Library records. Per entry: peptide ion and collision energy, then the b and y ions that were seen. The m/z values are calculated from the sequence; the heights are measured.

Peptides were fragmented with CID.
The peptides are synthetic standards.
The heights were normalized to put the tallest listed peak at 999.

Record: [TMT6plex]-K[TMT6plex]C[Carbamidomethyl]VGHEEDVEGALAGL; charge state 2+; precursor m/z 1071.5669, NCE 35
587.428  40 = b1
698.341  30 = y14(2+)
707.363  460 = b8(2+)
729.414  30 = y8
747.459  20 = b2
756.898  120 = b9(2+)
821.419  390 = b10(2+)
846.527  40 = b3
849.930  340 = b11(2+)
885.448  999 = b12(2+)
903.549  40 = b4
941.990  869 = b13(2+)
977.509  699 = b14(2+)
1006.020  340 = b15(2+)
1040.608  100 = b5
1169.650  50 = b6
1239.585  10 = y12
1296.607  10 = y13
1298.693  30 = b7
1413.720  110 = b8
1512.788  50 = b9
1555.706  20 = y15
1641.831  30 = b10
1769.889  10 = b12

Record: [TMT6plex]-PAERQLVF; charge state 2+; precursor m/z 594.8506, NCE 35
265.155  20 = y2
342.206  100 = b4(2+)
398.260  150 = b2
406.235  130 = b5(2+)
431.743  10 = y7(2+)
462.777  509 = b6(2+)
506.297  20 = y4
512.311  999 = b7(2+)
527.303  160 = b3
662.398  120 = y5
683.404  60 = b4
791.441  30 = y6
811.462  20 = b5
862.478  40 = y7
924.546  60 = b6
1023.615  40 = b7

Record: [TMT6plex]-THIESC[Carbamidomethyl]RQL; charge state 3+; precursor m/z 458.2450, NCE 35
234.642  100 = b2(2+)
260.160  10 = y2
288.650  20 = y4(2+)
291.184  190 = b3(2+)
331.218  70 = b1
332.166  30 = y5(2+)
355.705  549 = b4(2+)
396.687  60 = y6(2+)
399.221  160 = b5(2+)
416.262  90 = y3
453.229  230 = y7(2+)
468.277  999 = b2
479.237  20 = b6(2+)
521.759  150 = y8(2+)
557.287  120 = b7(2+)
576.292  120 = y4
581.361  100 = b3
621.317  150 = b8(2+)
663.324  689 = y5
710.403  20 = b4
792.367  420 = y6
905.451  30 = y7

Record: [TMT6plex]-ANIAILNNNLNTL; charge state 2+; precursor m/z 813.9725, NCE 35
528.334  111 = b3
574.320  111 = y5
599.371  333 = b4
712.456  999 = b5
802.405  222 = y7
825.540  444 = b6
915.489  666 = y8
939.582  111 = b7
1028.573  111 = y9
1053.625  111 = b8
1280.752  333 = b10

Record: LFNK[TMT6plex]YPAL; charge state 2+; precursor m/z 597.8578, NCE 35
203.139  20 = y2
261.160  30 = b2
300.192  470 = y3
366.734  30 = b4(2+)
375.203  10 = b3
410.760  10 = y5(2+)
448.266  50 = b5(2+)
463.255  180 = y4
467.782  80 = y6(2+)
496.792  130 = b6(2+)
532.311  509 = b7(2+)
541.316  180 = y7(2+)
732.461  190 = b4
820.513  50 = y5
895.524  999 = b5
934.556  80 = y6